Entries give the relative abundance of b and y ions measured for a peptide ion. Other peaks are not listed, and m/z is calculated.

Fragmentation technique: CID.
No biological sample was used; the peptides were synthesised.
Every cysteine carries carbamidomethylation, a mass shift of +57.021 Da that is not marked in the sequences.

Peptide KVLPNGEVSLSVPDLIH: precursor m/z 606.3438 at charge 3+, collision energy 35
171.131;0.1 b3 2+, 228.171;0.4 b2, 249.140;0.1 y4 2+, 269.161;2.0 y2, 297.666;7.7 y5 2+
305.190;0.1 b6 2+, 341.255;8.9 b3, 347.200;1.9 y6 2+, 382.245;1.0 y3, 390.716;0.6 y7 2+
419.245;1.5 b8 2+, 438.307;0.9 b4, 447.258;1.7 y8 2+, 462.761;2.7 b9 2+, 490.774;1.8 y9 2+
497.272;7.8 y4, 519.303;11.1 b10 2+, 540.308;1.9 y10 2+, 552.350;0.7 b5, 562.819;11.4 b11 2+
594.325;100.0 y5, 609.372;0.1 b6, 612.353;17.4 b12 2+, 633.340;0.2 y12 2+, 660.880;0.4 b13 2+
690.362;0.2 y13 2+, 693.393;10.2 y6, 718.393;0.4 b14 2+, 738.414;3.5 b7, 738.888;3.5 y14 2+
774.935;0.7 b15 2+, 780.425;24.5 y7, 795.430;1.2 y15 2+, 831.477;1.5 b16 2+, 837.483;3.7 b8
844.965;0.7 y16 2+, 893.509;1.5 y8, 924.515;2.4 b9, 980.541;1.6 y9, 1037.599;1.3 b10
1079.609;0.5 y10, 1124.631;1.4 b11, 1208.652;0.1 y11, 1223.699;1.8 b12, 1265.674;0.1 y12

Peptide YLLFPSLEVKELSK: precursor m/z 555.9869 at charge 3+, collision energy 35
234.145;0.1 y2, 277.155;12.2 b2, 347.229;0.1 y3, 352.221;0.2 y6 2+, 390.239;2.8 b3
416.742;0.1 y7 2+, 473.284;0.2 y8 2+, 476.271;0.3 y4, 516.800;1.0 y9 2+, 537.307;4.2 b4
565.327;10.3 y10 2+, 595.845;0.1 b10 2+, 604.366;0.2 y5, 634.360;0.1 b5, 638.861;22.4 y11 2+
660.366;0.2 b11 2+, 695.403;100.0 y12 2+, 716.908;0.2 b12 2+, 751.945;4.0 y13 2+, 760.424;0.2 b13 2+
832.477;0.2 y7, 834.476;0.2 b7, 945.562;0.1 y8, 963.519;0.2 b8, 1032.594;0.1 y9
1129.646;0.1 y10

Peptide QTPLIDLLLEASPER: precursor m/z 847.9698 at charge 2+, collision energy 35
304.162;1.1 y2, 327.166;0.3 b3, 401.209;57.1 y7 2+, 401.214;57.1 y3, 440.250;2.6 b4
488.246;100.0 y4, 514.293;0.1 y9 2+, 553.334;5.8 b5, 559.283;40.8 y5, 571.806;1.0 y10 2+
628.348;0.7 y11 2+, 668.361;4.4 b6, 684.890;0.4 y12 2+, 688.326;66.2 y6, 733.417;68.2 y13 2+
781.445;4.1 b7, 783.940;4.9 y14 2+, 801.410;51.2 y7, 894.529;14.2 b8, 914.494;23.6 y8
1007.614;15.7 b9, 1027.578;19.2 y9, 1136.656;16.5 b10, 1142.605;43.9 y10, 1207.693;46.8 b11
1255.689;13.7 y11, 1294.725;29.8 b12, 1368.773;1.2 y12, 1391.778;0.5 b13, 1465.826;53.6 y13
1520.821;1.9 b14